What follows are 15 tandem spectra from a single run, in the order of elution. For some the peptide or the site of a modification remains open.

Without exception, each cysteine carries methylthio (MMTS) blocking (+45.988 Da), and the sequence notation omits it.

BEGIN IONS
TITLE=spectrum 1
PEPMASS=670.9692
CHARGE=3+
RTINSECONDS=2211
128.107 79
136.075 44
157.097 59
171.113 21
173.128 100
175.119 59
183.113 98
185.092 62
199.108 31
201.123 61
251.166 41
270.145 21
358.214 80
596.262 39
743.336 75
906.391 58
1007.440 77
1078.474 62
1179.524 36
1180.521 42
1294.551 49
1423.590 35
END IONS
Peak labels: nothing assigned
ID: unknown

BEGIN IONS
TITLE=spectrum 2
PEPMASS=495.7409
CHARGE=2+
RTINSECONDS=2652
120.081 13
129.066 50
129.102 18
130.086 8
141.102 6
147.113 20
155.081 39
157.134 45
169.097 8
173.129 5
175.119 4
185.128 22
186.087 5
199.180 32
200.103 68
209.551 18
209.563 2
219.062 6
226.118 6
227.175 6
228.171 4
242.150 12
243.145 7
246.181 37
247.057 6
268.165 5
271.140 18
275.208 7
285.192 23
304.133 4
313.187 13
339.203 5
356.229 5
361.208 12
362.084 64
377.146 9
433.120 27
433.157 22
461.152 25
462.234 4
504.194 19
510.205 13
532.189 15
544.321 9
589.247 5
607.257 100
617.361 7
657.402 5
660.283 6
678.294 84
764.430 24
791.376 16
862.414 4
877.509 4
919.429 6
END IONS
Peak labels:
- 147.113: y1
- 246.181: y2
- 361.208: y3
- 510.205: y4
- 607.257: y5
- 304.133: y5++
- 678.294: y6
- 791.376: y7
- 862.414: y8
- 919.429: y9
- 129.066: b2
- 200.103: b3
- 313.187: b4
- 129.102: y1-H2O
- 130.086: y1-NH3
- 228.171: y2-H2O
- 589.247: y5-H2O
- 660.283: y6-H2O
- 285.192: a4
- 141.102: AP-CO internal
- 157.134: AI-CO internal
- 169.097: AP internal
- 185.128: AI internal
- 219.062: PC-CO internal
- 242.150: GAI internal
- 247.057: PC internal
- 362.084: PCD internal
- 433.120: APCD internal
- 461.152: PCDV internal
ID: AGAIAPCDVK - 99%

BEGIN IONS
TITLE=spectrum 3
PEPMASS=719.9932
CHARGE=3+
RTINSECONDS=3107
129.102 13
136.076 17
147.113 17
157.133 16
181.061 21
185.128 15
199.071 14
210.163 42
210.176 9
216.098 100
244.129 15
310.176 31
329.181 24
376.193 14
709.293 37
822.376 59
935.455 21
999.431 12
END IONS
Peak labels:
- 147.113: y1
- 310.176: y2
- 999.431: y8
- 216.098: b2
- 329.181: b3
- 129.102: y1-H2O
- 199.071: b2-NH3
- 157.133: LA-CO internal
- 185.128: LA internal
- 136.076: immonium Y
ID: SQLALSGDYSHCANQNIYK - 90%

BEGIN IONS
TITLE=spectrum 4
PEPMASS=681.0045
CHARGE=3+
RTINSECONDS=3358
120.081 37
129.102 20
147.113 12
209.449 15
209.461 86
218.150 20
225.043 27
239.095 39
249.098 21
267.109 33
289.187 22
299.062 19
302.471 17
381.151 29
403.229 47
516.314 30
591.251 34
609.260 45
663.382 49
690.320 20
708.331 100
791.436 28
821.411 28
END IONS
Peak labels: nothing assigned
ID: no reliable match

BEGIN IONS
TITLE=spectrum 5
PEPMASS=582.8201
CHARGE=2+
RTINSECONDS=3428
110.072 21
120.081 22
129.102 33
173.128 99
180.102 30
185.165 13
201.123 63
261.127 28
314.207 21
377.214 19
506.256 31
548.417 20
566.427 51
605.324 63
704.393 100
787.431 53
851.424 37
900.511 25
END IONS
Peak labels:
- 377.214: y3
- 506.256: y4
- 605.324: y5
- 704.393: y6
- 851.424: y7
- 201.123: b2
- 314.207: b3
- 787.431: y7-CH4SO
- 900.511: y8-CH4SO
- 173.128: a2
- 261.127: LM[+15.9949] internal
ID: SLLM[+15.9949]VVETTR - 99%

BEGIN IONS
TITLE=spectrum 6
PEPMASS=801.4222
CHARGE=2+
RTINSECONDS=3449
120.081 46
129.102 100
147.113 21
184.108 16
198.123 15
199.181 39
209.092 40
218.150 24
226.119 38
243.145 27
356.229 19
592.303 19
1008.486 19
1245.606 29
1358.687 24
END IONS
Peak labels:
- 147.113: y1
- 243.145: b2
- 1245.606: b12
- 1358.687: b13
- 129.102: y1-H2O
- 226.119: b2-NH3
ID: KNVDSDDLVTGTLPK - 90%

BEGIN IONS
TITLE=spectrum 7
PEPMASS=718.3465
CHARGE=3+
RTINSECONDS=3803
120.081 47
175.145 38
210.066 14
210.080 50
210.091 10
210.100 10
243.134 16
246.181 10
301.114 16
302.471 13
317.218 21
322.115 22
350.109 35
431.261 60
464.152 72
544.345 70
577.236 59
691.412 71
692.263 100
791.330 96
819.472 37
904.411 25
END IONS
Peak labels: nothing assigned
ID: no peptide assigned

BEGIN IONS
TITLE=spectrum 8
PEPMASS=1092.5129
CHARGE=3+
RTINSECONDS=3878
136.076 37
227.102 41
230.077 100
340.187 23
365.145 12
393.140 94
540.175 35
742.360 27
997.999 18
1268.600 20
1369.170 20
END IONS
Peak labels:
- 1268.600: y11
- 997.999: y18++
- 230.077: b2
- 393.140: b3
- 540.175: b4
- 365.145: a3
- 227.102: PE internal
- 340.187: PEI internal
- 136.076: immonium Y
ID: DNYM[+15.9949]PEISTVDPSQLTSIKVDTDTSDM[+15.9949]LK - 60% or none of these - 40%

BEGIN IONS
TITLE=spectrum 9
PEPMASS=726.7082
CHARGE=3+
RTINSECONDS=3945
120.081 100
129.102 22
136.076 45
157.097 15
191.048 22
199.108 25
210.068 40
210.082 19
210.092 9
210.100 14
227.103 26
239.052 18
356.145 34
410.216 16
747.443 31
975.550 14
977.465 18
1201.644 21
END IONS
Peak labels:
- 747.443: y7
- 975.550: y9
- 1201.644: y11
- 157.097: b2
- 977.465: b9
- 129.102: a2
- 199.108: TP internal
- 227.103: PE internal
- 356.145: PEE internal
- 120.081: immonium F
ID: VGSDNKQFTPEEVSAMVLVK - 60% or none of these - 40%

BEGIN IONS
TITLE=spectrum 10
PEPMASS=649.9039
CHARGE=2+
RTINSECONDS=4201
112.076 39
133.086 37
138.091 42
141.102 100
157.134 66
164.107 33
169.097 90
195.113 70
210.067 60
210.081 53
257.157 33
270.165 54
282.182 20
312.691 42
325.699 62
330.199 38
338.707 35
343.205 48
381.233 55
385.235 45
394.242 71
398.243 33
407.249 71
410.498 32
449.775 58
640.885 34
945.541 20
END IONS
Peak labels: nothing assigned
ID: unassigned

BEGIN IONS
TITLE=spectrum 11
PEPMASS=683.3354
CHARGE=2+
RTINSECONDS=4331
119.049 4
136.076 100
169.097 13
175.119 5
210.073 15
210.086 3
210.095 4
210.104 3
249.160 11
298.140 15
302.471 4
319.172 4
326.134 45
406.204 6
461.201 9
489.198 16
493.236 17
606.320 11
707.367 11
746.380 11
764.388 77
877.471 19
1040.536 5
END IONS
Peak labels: nothing assigned
ID: no reliable match

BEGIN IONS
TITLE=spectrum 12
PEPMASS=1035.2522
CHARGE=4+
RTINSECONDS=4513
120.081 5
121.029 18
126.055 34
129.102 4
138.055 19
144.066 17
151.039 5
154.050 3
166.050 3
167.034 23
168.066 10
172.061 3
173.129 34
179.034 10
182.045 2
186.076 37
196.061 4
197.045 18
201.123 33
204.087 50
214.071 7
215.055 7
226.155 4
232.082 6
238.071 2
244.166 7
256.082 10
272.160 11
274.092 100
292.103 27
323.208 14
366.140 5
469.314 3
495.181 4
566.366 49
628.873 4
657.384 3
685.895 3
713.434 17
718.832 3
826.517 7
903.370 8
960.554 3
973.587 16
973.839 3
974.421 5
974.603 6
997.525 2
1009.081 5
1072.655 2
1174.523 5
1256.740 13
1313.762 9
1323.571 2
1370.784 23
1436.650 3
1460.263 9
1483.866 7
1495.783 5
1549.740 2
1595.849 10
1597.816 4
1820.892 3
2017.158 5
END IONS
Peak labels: nothing assigned
ID: none found

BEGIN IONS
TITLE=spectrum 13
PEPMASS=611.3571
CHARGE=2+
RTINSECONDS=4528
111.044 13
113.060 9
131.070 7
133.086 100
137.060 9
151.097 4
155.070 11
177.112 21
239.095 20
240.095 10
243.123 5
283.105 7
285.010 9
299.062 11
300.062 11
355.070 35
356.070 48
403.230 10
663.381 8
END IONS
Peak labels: nothing assigned
ID: no confident match

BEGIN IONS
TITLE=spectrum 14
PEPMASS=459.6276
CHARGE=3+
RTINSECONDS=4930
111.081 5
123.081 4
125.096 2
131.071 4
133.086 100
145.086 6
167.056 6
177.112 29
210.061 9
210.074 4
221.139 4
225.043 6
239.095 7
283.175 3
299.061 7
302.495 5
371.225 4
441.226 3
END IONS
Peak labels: nothing assigned
ID: no peptide assigned

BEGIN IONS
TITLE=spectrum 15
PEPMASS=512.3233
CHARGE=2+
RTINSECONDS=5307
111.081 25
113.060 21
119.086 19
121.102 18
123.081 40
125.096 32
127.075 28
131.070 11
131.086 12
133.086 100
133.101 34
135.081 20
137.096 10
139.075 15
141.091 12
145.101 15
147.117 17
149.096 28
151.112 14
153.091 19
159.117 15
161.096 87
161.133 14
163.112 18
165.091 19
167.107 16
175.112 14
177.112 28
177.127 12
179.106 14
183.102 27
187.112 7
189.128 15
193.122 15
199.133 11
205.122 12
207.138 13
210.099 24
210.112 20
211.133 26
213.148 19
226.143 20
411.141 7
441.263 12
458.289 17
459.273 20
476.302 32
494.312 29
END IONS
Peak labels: nothing assigned
ID: unassigned

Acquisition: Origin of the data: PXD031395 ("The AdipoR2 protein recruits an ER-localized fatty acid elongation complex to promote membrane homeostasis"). The study covers Caenorhabditis elegans and Homo sapiens. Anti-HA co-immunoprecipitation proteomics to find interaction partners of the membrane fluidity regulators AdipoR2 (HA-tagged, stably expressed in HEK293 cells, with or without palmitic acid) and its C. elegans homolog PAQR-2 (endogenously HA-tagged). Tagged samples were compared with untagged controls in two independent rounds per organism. Conditions of this sample: material: whole worms; genotype: HA::PAQR-2 (endogenous tag); extract: anti-HA immunoprecipitate; method: Q Exactive HF, HCD. The digest was prepared with trypsin. Fragmentation: HCD.